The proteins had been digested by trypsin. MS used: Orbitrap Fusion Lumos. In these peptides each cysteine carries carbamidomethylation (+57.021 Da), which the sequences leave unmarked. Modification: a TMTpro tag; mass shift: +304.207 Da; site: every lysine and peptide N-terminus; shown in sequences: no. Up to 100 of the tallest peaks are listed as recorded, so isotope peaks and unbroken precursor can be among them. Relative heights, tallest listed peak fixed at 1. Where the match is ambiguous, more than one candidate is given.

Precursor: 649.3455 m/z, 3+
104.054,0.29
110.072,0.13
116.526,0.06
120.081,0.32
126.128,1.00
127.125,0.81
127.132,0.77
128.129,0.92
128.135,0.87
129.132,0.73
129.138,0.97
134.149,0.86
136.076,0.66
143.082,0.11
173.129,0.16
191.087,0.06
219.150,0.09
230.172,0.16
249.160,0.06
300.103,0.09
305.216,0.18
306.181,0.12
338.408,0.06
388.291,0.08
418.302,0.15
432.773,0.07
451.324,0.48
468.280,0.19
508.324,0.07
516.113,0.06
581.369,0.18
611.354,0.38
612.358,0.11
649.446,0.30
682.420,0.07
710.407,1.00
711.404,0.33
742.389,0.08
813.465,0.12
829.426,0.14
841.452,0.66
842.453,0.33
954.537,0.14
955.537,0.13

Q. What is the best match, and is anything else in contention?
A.
1. YLEMIYSMCK (99%)

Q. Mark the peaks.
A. 451.324 [y1 +K] | 611.354 [y2 +C] | 306.181 [y2++] | 742.389 [y3 +M] | 829.426 [y4 +S] | 468.280 [b1 +Y] | 581.369 [b2 +L] | 710.407 [b3 +E] | 841.452 [b4 +M] | 954.537 [b5 +I] | 682.420 [a3] | 104.054 [M immonium] | 136.076 [Y immonium] | 305.216 [tag ion] | 126.128 [reporter ion] | 127.125 [reporter ion] | 127.132 [reporter ion] | 128.129 [reporter ion] | 128.135 [reporter ion] | 129.132 [reporter ion] | 129.138 [reporter ion] | 134.149 [reporter ion] | 612.358 [y2 iso1] | 842.453 [b4 iso1] | 955.537 [b5 iso1]

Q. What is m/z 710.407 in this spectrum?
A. m/z 710.407 is b3: the first 3 residues (YLE), charge 1+.

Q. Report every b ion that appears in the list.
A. b1, b2, b3, b4 and b5.